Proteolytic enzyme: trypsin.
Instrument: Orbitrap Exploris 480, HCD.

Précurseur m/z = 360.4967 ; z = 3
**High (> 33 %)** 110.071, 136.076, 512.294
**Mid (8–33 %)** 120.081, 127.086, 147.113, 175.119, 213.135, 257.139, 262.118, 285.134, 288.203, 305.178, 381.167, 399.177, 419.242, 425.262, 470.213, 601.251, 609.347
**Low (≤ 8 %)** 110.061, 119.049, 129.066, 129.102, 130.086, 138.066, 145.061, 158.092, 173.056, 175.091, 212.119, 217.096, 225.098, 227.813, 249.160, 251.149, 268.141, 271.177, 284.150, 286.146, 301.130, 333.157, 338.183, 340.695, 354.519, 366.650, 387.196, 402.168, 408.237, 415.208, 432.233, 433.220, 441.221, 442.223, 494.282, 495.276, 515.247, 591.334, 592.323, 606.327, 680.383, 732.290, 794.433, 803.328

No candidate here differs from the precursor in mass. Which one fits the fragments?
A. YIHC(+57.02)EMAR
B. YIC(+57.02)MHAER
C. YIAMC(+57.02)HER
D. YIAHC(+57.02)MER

Choose C, YIAMC(+57.02)HER. Compare the matched b and y ions: 3 for A, 3 for B, 8 for C and 5 for D.

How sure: 0.99
Labelled peaks: {"175.12": "y1", "441.22": "y3", "601.25": "y4", "301.13": "y4++", "732.29": "y5", "366.65": "y5++", "803.33": "y6", "402.17": "y6++", "158.09": "y1-NH3", "249.16": "a2", "110.07": "imm H", "136.08": "imm Y"}
Apparently also in the isolation window: HFNAPSHIR (3+, m/z 360.19): b2 285.13, y2 288.20, b3 399.18, y3 425.26, b4 470.21, y4 512.29, y5 609.35, y6 680.38, y7 794.43